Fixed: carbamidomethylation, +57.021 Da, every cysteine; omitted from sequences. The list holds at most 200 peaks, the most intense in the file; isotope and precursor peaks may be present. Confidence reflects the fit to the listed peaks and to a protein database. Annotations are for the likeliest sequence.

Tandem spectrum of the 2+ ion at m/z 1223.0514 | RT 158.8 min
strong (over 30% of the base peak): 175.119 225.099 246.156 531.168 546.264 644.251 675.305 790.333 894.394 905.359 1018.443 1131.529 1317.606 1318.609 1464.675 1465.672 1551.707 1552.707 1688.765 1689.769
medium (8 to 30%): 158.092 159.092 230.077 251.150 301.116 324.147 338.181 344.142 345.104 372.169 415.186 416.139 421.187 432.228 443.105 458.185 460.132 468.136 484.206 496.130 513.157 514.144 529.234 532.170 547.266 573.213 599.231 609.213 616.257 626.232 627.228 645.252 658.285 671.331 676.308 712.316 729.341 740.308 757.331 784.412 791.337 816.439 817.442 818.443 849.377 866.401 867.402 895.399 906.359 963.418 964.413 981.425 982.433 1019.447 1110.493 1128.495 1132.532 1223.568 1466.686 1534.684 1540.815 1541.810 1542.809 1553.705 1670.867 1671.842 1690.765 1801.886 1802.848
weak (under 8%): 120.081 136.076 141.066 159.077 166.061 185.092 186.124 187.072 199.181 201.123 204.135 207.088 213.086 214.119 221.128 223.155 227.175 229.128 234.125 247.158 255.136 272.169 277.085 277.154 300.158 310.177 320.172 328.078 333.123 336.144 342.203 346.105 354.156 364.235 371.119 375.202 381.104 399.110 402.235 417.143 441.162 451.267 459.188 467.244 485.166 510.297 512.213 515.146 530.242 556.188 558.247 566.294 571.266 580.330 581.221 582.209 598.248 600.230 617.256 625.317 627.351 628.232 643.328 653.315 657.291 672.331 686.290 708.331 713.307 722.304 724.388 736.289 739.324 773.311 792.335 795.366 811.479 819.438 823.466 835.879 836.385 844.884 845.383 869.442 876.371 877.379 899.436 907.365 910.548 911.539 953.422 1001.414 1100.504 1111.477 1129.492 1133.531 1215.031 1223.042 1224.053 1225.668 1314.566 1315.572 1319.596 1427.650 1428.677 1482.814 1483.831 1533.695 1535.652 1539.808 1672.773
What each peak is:
ion	m/z
y(1) +R	175.119
y(2) +A	246.156
y(3) +E	375.202
y(5) +NG	546.264
y(6) +E	675.305
y(7) +D	790.333
y(8) +D	905.359
y(9) +L	1018.443
y(10) +L	1131.529
y(11) +W	1317.606
y(12) +F	1464.675
y(13) +S	1551.707
y(14) +H	1688.765
y(14)²⁺	844.884
b(2) +AD	187.072
b(3) +N	301.116
b(4) +D	416.139
b(5) +D	531.168
b(6) +L	644.251
b(7) +L	757.331
b(8) +H	894.394
b(9) +S	981.425
b(10) +F	1128.495
b(11) +W	1314.566
b(12) +L	1427.650
y(1)-NH3	158.092
y(2)-NH3	229.128
y(5)-NH3	529.234
y(6)-H2O	657.291
y(6)-NH3	658.285
y(7)-NH3	773.311
y(9)-NH3	1001.414
y(13)-H2O	1533.695
y(13)-NH3	1534.684
y(14)-H2O²⁺	835.879
b(4)-NH3	399.110
b(5)-H2O	513.157
b(5)-NH3	514.144
b(6)-NH3	627.228
b(7)-H2O	739.324
b(7)-NH3	740.308
b(9)-H2O	963.418
b(10)-H2O	1110.493
b(10)-NH3	1111.477
a(2)	159.077
a(6)	616.257
a(7)	729.341
a(8)	866.401
a(10)	1100.504
prec²⁺	1223.042
internal LL-CO	199.181
internal HS-H2O	207.088
internal LH-CO	223.155
internal HS	225.099
internal LL	227.175
internal DN	230.077
internal LH	251.150
internal LHS-H2O	320.172
internal LHS	338.181
internal DLL	342.203
internal DDL	344.142
internal DND	345.104
internal HSF-H2O	354.156
internal LLH	364.235
internal HSF	372.169
internal SFW	421.187
internal LLHS	451.267
internal NDDL	458.185
internal DNDD	460.132
internal HSFW	558.247
Imm-F	120.081
Imm-W	159.092
y(2) 13C	247.158
internal DND 13C	346.105
b(4) 13C	417.143
internal NDDL 13C	459.188
b(5)-NH3 13C	515.146
y(5)-NH3 13C	530.242
b(5) 13C	532.170
y(5) 13C	547.266
a(6) 13C	617.256
b(6)-NH3 13C	628.232
b(6) 13C	645.252
y(6) 13C	676.308
y(7) 13C	791.337
y(7) 13C2	792.335
y(14)-H2O²⁺ 13C	836.385
y(14)²⁺ 13C	845.383
a(8) 13C	867.402
b(8) 13C	895.399
y(8) 13C	906.359
y(8) 13C2	907.365
b(9)-H2O 13C	964.413
b(9) 13C	982.433
y(9) 13C	1019.447
b(10) 13C	1129.492
y(10) 13C	1132.532
y(10) 13C2	1133.531
b(11) 13C	1315.572
y(11) 13C	1318.609
y(12) 13C	1465.672
y(12) 13C2	1466.686
y(13) 13C	1552.707
y(13) 13C2	1553.705
y(14) 13C	1689.769
y(14) 13C2	1690.765
Hits:
#1 ADNDDLLHSFWLLDDENGEAR (0.99)
Chemical formula: C105H153N29O39
Theoretical neutral mass: 2444.0880 Da
Precursor mass error: +0.1 ppm
Explained intensity: 74%
Cleavages seen: 18 of 20
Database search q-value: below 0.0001
Protein's organism: Proteus mirabilis
Observed mass: 2444.088 Da

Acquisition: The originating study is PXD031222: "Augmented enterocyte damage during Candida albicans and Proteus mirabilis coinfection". Organisms in this study: Candida albicans and Proteus mirabilis HI4320. Sample details: strain: HI4320; medium: KBM cell culture medium; treatment: none (unconditioned medium); time: 5 h. The proteins underwent trypsin digestion. Measured on Q Exactive HF.